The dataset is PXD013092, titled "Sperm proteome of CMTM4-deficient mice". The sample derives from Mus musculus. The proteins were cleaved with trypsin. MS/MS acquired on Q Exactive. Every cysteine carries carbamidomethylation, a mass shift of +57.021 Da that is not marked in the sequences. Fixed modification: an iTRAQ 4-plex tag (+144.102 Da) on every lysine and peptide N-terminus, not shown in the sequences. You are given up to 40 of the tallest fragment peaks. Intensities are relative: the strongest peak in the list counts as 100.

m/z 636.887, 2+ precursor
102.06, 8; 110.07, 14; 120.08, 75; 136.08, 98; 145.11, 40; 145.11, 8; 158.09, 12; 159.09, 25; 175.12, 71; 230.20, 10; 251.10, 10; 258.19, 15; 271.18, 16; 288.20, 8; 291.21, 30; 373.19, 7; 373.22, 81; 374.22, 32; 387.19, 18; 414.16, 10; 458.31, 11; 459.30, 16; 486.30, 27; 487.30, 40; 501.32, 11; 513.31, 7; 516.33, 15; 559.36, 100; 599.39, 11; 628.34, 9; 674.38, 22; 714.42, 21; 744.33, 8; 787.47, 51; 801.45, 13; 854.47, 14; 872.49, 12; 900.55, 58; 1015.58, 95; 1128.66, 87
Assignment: IDILDSALLR (prob. 0.99)
Molecular formula: C54[13C]3H101N14[15N]O17; Calculated mass: 1271.7571 Da; Matched intensity: 58%; Residues the ladder does not order: none
Fragment ions: 175.12: y_1; 288.20: y_2; 559.36: y_5; 674.38: y_6; 787.47: y_7; 900.55: y_8; 1015.58: y_9; 258.19: b_1; 373.22: b_2; 486.30: b_3; 599.39: b_4; 714.42: b_5; 801.45: b_6; 872.49: b_7; 158.09: y_1-NH3; 271.18: y_2-NH3; 854.47: b_7-H2O; 230.20: a_1; 458.31: a_3; 387.19: int. LDSA; 145.11: cleaved tag